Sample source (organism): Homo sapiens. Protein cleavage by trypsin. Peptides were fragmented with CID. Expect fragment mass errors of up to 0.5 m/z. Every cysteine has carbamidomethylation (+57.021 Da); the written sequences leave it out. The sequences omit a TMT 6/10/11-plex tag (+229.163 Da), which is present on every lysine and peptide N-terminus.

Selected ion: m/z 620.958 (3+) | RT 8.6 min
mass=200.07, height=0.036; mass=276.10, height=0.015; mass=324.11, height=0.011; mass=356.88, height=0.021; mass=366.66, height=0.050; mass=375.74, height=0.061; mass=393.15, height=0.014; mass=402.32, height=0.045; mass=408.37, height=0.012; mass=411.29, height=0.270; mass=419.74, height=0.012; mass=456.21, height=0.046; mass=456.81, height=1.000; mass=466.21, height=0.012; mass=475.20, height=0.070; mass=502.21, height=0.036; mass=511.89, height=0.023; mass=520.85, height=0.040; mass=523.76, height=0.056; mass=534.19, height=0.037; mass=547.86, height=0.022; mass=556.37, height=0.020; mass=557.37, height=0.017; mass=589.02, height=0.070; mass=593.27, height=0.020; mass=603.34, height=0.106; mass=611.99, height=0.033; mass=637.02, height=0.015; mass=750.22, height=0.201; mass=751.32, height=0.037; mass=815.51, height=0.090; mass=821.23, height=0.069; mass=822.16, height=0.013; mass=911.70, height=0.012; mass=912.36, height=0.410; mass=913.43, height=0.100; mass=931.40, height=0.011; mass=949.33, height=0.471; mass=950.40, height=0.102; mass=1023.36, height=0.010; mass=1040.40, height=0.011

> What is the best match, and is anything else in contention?
SGCSEAQPPESPETR (99%)

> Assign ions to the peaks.
276.10 [y2], 411.29 [b6++], 456.81 [y8++], 475.20 [b7++], 502.21 [y4], 511.89 [y9-H2O++], 520.85 [y9++], 523.76 [b8++], 534.19 [b3], 603.34 [b4-H2O], 750.22 [b5], 751.32 [b5 13C], 815.51 [y7], 821.23 [b6], 822.16 [b6 13C], 912.36 [y8], 913.43 [y8 13C], 949.33 [b7], 950.40 [b7 13C], 1040.40 [y9]

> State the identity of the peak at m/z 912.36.
m/z 912.36 is assigned as y8, that is, the last 8 residues (PPESPETR), charge 1+.